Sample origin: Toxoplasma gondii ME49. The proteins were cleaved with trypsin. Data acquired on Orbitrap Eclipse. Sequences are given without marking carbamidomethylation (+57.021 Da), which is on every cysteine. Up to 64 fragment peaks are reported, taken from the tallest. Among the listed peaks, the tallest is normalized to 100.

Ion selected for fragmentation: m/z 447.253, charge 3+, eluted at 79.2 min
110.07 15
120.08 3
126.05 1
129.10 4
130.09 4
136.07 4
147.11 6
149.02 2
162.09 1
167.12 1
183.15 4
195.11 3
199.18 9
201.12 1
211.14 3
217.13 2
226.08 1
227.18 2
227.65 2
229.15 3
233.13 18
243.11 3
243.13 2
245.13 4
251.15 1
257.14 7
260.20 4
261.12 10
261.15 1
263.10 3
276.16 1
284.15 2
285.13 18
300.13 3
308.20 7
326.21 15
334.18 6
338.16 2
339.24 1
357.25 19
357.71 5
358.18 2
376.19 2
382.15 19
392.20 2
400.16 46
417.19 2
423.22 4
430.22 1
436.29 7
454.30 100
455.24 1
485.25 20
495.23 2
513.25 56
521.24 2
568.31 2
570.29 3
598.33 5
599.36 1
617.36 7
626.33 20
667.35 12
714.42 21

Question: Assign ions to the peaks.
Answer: 147.11 y(1); 260.20 y(2); 357.25 y(3); 454.30 y(4); 227.65 y(4)^2+; 617.36 y(5); 714.42 y(6); 357.71 y(6)^2+; 285.13 b(2); 400.16 b(3); 513.25 b(4); 626.33 b(5); 129.10 y(1)-H2O; 130.09 y(1)-NH3; 339.24 y(3)-H2O; 436.29 y(4)-H2O; 382.15 b(3)-H2O; 495.23 b(4)-H2O; 257.14 a(2); 485.25 a(4); 598.33 a(5); 167.12 PP-CO internal; 183.15 LP-CO internal; 195.11 PP internal; 199.18 IL-CO internal; 211.14 LP internal; 227.18 IL internal; 233.13 PY-CO internal; 261.12 PY internal; 263.10 FD internal; 308.20 PPL internal; 358.18 PYP internal; 376.19 FDI internal; 568.31 PYPPL internal; 110.07 imm H; 120.08 imm F; 136.07 imm Y

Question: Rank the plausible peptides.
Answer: HFDILPYPPLK
Assignment confidence: secure
Other possibilities: nothing close

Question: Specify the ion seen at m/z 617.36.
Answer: The peak at m/z 617.36 is the ion y(5), which here means the last 5 residues (YPPLK), charge 1+.

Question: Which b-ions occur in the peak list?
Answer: b2, b3, b4 and b5.